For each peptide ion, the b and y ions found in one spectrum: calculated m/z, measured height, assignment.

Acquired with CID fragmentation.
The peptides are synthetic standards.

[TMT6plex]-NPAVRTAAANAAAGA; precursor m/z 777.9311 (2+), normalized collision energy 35
344.213 : 13 = b1; 470.282 : 2 = b7++;
505.801 : 2 = b8++; 512.303 : 3 = b3;
541.319 : 3 = b9++; 557.802 : 1 = y13++;
598.341 : 24 = b10++; 606.328 : 1 = y14++;
611.371 : 5 = b4; 616.305 : 3 = y8;
633.859 : 47 = b11++; 669.378 : 100 = b12++;
687.342 : 2 = y9; 704.897 : 95 = b13++;
733.407 : 67 = b14++; 767.473 : 2 = b5;
868.520 : 1 = b6; 939.557 : 2 = b7;
944.491 : 4 = y11; 1010.594 : 3 = b8;
1043.559 : 3 = y12; 1081.632 : 5 = b9;
1114.596 : 1 = y13; 1195.674 : 3 = b10;
1211.649 : 23 = y14; 1266.712 : 3 = b11;
1337.749 : 2 = b12

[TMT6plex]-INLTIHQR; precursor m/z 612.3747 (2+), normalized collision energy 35
175.119 : 7 = y1; 277.164 : 2 = y4++;
303.178 : 8 = y2; 327.688 : 2 = y5++;
343.254 : 32 = b1; 384.230 : 1 = y6++;
440.236 : 18 = y3; 441.251 : 6 = y7++;
457.297 : 33 = b2; 461.290 : 24 = b6++;
525.319 : 58 = b7++; 553.320 : 26 = y4;
570.381 : 34 = b3; 654.368 : 36 = y5;
671.429 : 46 = b4; 767.452 : 33 = y6;
784.513 : 64 = b5; 881.495 : 100 = y7;
921.572 : 41 = b6; 1049.630 : 37 = b7

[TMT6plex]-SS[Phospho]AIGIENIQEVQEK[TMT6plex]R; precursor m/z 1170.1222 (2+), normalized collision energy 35
484.201 : 7 = b2; 532.377 : 75 = y2;
555.238 : 4 = b3; 629.869 : 2 = y8++;
661.419 : 18 = y3; 668.322 : 39 = b4;
686.891 : 11 = y9++; 725.343 : 15 = b5;
751.412 : 4 = y10++; 789.478 : 35 = y4;
807.954 : 5 = y11++; 836.465 : 18 = y12++;
838.427 : 26 = b6; 888.546 : 63 = y5;
893.007 : 16 = y13++; 928.526 : 64 = y14++;
967.470 : 45 = b7; 1012.025 : 7 = y15++;
1017.589 : 33 = y6; 1081.513 : 35 = b8;
1083.066 : 27 = b15++; 1145.648 : 46 = y7;
1194.597 : 13 = b9; 1258.732 : 24 = y8;
1322.656 : 14 = b10; 1372.775 : 100 = y9;
1451.698 : 16 = b11; 1501.817 : 56 = y10;
1550.766 : 16 = b12; 1614.901 : 24 = y11;
1671.923 : 93 = y12; 1678.825 : 3 = b13;
1785.007 : 29 = y13; 1807.868 : 17 = b14;
1856.044 : 38 = y14

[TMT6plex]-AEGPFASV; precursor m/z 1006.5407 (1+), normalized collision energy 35
301.207 : 12 = b1; 430.250 : 57 = b2;
487.271 : 31 = b3; 520.277 : 6 = y5;
577.298 : 3 = y6; 584.324 : 7 = b4;
706.341 : 5 = y7; 731.393 : 64 = b5;
802.430 : 100 = b6; 889.462 : 68 = b7

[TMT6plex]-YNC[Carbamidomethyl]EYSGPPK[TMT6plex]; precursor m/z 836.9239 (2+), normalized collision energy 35
357.721 : 1 = y5++; 376.276 : 73 = y1;
393.234 : 33 = b1; 473.328 : 43 = y2;
503.774 : 2 = y7++; 507.276 : 25 = b2;
570.381 : 91 = y3; 627.403 : 100 = y4;
640.811 : 5 = y9++; 667.307 : 22 = b3;
714.435 : 71 = y5; 796.350 : 77 = b4;
877.498 : 52 = y6; 959.413 : 43 = b5;
1006.541 : 15 = y7; 1046.445 : 39 = b6;
1103.467 : 56 = b7; 1166.571 : 11 = y8;
1200.519 : 7 = b8; 1280.614 : 14 = y9

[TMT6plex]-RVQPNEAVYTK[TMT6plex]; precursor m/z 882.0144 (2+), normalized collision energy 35
376.276 : 65 = y1; 386.271 : 24 = b1;
477.323 : 35 = y2; 485.340 : 11 = b2;
512.790 : 16 = b7++; 527.293 : 3 = y7++;
562.325 : 22 = b8++; 613.398 : 24 = b3;
640.387 : 62 = y3; 643.856 : 5 = b9++;
689.382 : 5 = y10++; 694.380 : 30 = b10++;
710.451 : 14 = b4; 739.455 : 46 = y4;
810.492 : 100 = y5; 824.494 : 43 = b5;
939.535 : 5 = y6; 953.537 : 46 = b6;
1024.574 : 19 = b7; 1123.642 : 41 = b8;
1150.631 : 51 = y8; 1278.689 : 27 = y9;
1286.705 : 27 = b9; 1377.758 : 32 = y10;
1387.753 : 73 = b10

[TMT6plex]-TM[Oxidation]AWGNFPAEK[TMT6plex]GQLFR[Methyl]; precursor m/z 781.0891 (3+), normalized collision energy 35
331.218 : 17 = b1; 336.203 : 5 = y2;
449.287 : 6 = y3; 478.253 : 7 = b2;
496.316 : 88 = y6++; 549.290 : 22 = b3;
560.837 : 15 = y7++; 577.346 : 10 = y4;
596.356 : 4 = y8++; 634.367 : 31 = y5;
644.882 : 100 = y9++; 718.417 : 46 = y10++;
735.370 : 23 = b4; 775.438 : 7 = y11++;
792.391 : 6 = b5; 803.949 : 34 = y12++;
854.450 : 13 = b11++; 882.961 : 4 = b12++;
896.988 : 59 = y13++; 906.434 : 31 = b6;
932.507 : 43 = y14++; 946.990 : 29 = b13++;
991.625 : 12 = y6; 1003.532 : 51 = b14++;
1006.025 : 34 = y15++; 1053.503 : 57 = b7;
1077.066 : 39 = b15++; 1120.668 : 8 = y7;
1191.705 : 5 = y8; 1221.592 : 5 = b9;
1288.757 : 29 = y9; 1350.635 : 13 = b10;
1435.826 : 2 = y10

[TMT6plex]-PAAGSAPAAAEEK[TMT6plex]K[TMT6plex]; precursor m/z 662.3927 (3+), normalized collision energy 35
327.223 : 3 = b1; 367.270 : 37 = y2++;
376.276 : 31 = y1; 398.260 : 27 = b2;
431.792 : 47 = y3++; 469.297 : 31 = b3;
496.313 : 14 = y4++; 526.319 : 16 = b4;
531.832 : 22 = y5++; 567.350 : 25 = y6++;
602.869 : 9 = y7++; 613.351 : 33 = b5;
651.395 : 70 = y8++; 684.388 : 46 = b6;
686.914 : 15 = y9++; 730.430 : 23 = y10++;
733.534 : 16 = y2; 758.940 : 100 = y11++;
781.441 : 2 = b7; 794.459 : 67 = y12++;
805.451 : 29 = b13++; 829.978 : 27 = y13++;
852.478 : 12 = b8; 862.576 : 14 = y3;
923.515 : 12 = b9; 991.619 : 14 = y4;
994.552 : 7 = b10; 1062.656 : 14 = y5;
1123.594 : 14 = b11; 1133.693 : 5 = y6;
1204.730 : 3 = y7; 1252.637 : 8 = b12;
1301.783 : 23 = y8; 1372.820 : 3 = y9;
1516.874 : 2 = y11

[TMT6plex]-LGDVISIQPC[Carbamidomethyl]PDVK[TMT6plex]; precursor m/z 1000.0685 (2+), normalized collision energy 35
343.254 : 3 = b1; 376.276 : 11 = y1;
400.276 : 2 = b2; 475.344 : 39 = y2;
515.303 : 46 = b3; 614.371 : 20 = b4;
687.424 : 21 = y4; 727.455 : 27 = b5;
814.487 : 22 = b6; 847.455 : 5 = y5;
927.571 : 22 = b7; 944.507 : 93 = y6;
1055.630 : 100 = b8; 1072.566 : 6 = y7;
1152.683 : 1 = b9; 1185.650 : 11 = y8;
1272.682 : 28 = y9; 1312.713 : 9 = b10;
1385.766 : 11 = y10; 1484.834 : 17 = y11;
1524.793 : 29 = b12; 1599.861 : 1 = y12;
1623.861 : 7 = b13; 1656.883 : 3 = y13

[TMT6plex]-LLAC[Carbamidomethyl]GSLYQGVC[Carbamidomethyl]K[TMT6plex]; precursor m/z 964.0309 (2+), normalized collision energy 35
343.254 : 48 = b1; 376.276 : 53 = y1;
456.338 : 57 = b2; 492.263 : 2 = y6++;
527.375 : 52 = b3; 536.306 : 69 = y2;
592.321 : 1 = y8++; 620.831 : 2 = y9++;
635.375 : 13 = y3; 687.406 : 44 = b4;
692.396 : 100 = y4; 700.847 : 3 = y10++;
736.365 : 7 = y11++; 744.428 : 29 = b5;
792.907 : 5 = y12++; 820.455 : 60 = y5;
831.460 : 55 = b6; 944.544 : 65 = b7;
983.518 : 79 = y6; 1096.602 : 36 = y7;
1107.607 : 76 = b8; 1183.634 : 15 = y8;
1235.666 : 55 = b9; 1240.656 : 84 = y9;
1292.687 : 25 = b10; 1391.755 : 71 = b11;
1400.686 : 75 = y10; 1471.724 : 90 = y11;
1551.786 : 36 = b12; 1584.807 : 76 = y12

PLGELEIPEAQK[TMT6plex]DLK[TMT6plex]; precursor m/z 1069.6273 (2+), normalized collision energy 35
376.276 : 6 = y1; 397.208 : 4 = b4;
489.360 : 19 = y2; 510.292 : 5 = b5;
604.387 : 5 = y3; 639.335 : 20 = b6;
693.922 : 17 = y8++; 750.464 : 15 = y9++;
752.419 : 18 = b7; 814.985 : 3 = y10++;
825.451 : 3 = b13++; 871.527 : 7 = y11++;
881.993 : 1 = b14++; 936.048 : 2 = y12++;
961.645 : 9 = y4; 964.559 : 16 = y13++;
978.514 : 2 = b9; 1021.101 : 7 = y14++;
1049.551 : 5 = b10; 1089.703 : 4 = y5;
1160.740 : 9 = y6; 1289.783 : 1 = y7;
1386.836 : 100 = y8; 1499.920 : 13 = y9;
1534.868 : 2 = b12; 1628.962 : 4 = y10;
1649.895 : 16 = b13; 1762.979 : 5 = b14

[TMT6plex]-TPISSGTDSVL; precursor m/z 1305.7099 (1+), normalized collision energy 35
541.355 : 10 = b3; 628.387 : 8 = b4;
678.330 : 1 = y7; 715.419 : 6 = b5;
765.362 : 1 = y8; 772.440 : 4 = b6;
873.488 : 7 = b7; 975.499 : 25 = y10;
988.515 : 100 = b8; 1075.547 : 32 = b9;
1174.615 : 69 = b10

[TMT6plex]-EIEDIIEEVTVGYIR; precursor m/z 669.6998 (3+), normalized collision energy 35
288.203 : 13 = y2; 451.266 : 75 = y3;
472.297 : 2 = b2; 508.288 : 100 = y4;
589.824 : 4 = y10++; 601.339 : 24 = b3;
607.356 : 25 = y5; 646.366 : 2 = y11++;
708.404 : 36 = y6; 716.366 : 4 = b4;
807.472 : 11 = y7; 829.450 : 9 = b5;
936.515 : 5 = y8; 942.535 : 7 = b6;
1065.557 : 4 = y9; 1071.577 : 2 = b7;
1200.620 : 2 = b8; 1299.688 : 2 = b9

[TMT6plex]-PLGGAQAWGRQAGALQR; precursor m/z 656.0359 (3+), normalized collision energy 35
303.178 : 2 = y2; 416.262 : 4 = y3;
440.307 : 12 = b2; 478.773 : 2 = y9++;
487.299 : 4 = y4; 497.328 : 8 = b3;
544.320 : 18 = y5; 554.350 : 22 = b4;
571.812 : 4 = y10++; 607.331 : 4 = y11++;
612.346 : 34 = b10++; 615.357 : 18 = y6;
625.387 : 16 = b5; 676.375 : 8 = b11++;
706.879 : 2 = y13++; 711.894 : 14 = b12++;
735.390 : 14 = y14++; 740.405 : 32 = b13++;
743.416 : 26 = y7; 753.446 : 24 = b6;
763.900 : 24 = y15++; 775.923 : 100 = b14++;
820.442 : 26 = y16++; 824.483 : 42 = b7;
832.465 : 62 = b15++; 896.494 : 64 = b16++;
1010.562 : 8 = b8; 1067.583 : 4 = b9